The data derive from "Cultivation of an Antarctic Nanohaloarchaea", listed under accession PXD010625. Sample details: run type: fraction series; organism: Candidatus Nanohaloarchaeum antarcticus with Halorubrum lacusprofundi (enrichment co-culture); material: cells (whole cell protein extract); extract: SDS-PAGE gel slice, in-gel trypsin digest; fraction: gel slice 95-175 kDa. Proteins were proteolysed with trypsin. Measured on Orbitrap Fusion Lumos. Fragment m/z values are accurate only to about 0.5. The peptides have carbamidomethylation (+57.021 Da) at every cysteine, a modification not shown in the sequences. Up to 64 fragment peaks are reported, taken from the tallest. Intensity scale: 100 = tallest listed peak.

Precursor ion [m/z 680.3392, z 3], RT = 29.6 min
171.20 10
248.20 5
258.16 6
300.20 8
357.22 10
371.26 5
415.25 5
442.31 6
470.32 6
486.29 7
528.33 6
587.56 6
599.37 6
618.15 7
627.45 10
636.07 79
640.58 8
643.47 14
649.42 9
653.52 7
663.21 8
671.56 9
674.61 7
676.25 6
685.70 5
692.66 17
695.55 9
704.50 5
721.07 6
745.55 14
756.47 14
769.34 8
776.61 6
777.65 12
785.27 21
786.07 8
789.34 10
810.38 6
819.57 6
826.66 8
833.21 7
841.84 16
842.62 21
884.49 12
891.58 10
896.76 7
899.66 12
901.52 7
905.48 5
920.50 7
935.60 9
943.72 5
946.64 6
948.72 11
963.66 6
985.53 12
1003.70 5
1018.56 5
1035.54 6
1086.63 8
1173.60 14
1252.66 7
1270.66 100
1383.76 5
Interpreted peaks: 528.33 is y4 | 643.47 is y5 | 756.47 is y6 | 884.49 is y7 | 985.53 is y8 | 1086.63 is y9 | 1173.60 is y10 | 587.56 is y10 2+ | 1270.66 is y11 | 636.07 is y11 2+ | 1383.76 is y12 | 692.66 is y12 2+ | 785.27 is y14 2+ | 841.84 is y15 2+ | 899.66 is y16 2+ | 171.20 is b2 | 357.22 is b4 | 470.32 is b5 | 769.34 is b8 | 1252.66 is y11-H2O | 442.31 is a5
Matches: {"VAADIGEIPSTTQIDEHSR": 0.99}
Elemental formula: C85H139N25O33; Monoisotopic mass: 2037.9967 Da; Explained intensity: 54%; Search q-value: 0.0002; Stretches of unproven order: V1-A2, G6-E7, E16-R19